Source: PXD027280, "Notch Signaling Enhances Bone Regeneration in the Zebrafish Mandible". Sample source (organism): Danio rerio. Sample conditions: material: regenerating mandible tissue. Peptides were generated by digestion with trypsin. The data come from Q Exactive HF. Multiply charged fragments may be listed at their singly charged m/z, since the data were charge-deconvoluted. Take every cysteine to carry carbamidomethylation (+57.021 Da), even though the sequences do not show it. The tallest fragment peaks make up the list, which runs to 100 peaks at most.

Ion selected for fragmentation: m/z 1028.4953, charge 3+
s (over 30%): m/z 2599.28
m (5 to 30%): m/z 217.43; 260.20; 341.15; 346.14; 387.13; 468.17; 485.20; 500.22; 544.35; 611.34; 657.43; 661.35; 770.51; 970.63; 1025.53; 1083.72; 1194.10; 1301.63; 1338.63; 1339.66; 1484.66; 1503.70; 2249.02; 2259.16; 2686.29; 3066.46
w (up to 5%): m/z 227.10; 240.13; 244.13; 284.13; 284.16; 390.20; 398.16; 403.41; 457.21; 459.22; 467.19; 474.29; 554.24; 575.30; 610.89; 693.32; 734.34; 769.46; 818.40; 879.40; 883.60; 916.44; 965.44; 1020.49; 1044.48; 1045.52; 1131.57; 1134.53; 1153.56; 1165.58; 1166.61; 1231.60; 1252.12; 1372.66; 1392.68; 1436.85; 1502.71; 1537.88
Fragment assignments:
260.20: y2+ +LK
544.35: y5+ +GNI
657.43: y6+ +L
770.51: y7+ +I
883.60: y8+ +L
970.63: y9+ +S
1083.72: y10+ +L
610.89: y11++ +H
1436.85: y13+ +SE
1537.88: y14+ +T
769.46: y14++
2259.16: y20+
1165.58: y21++ +A
1194.10: y22++ +G
2599.28: y24+ +PD
2686.29: y25+ +S
284.13: b3+ +GPE
398.16: b4+ +N
485.20: b5+ +S
467.19: b5-H2O+
468.17: b5-NH3+
457.21: a5+
227.10: internal PE
341.15: internal PEN
Candidate: GPENSPDGANCCTSVTSEHLSLILGNILK
Confidence in the match: very high
Other possibilities: none
Modifications: only the fixed ones
Calculated mass: 3082.4699 Da
Precursor mass error: -1.9 ppm
Explained intensity: 53%
Bond coverage: 16 of 28
Protein's organism: Danio rerio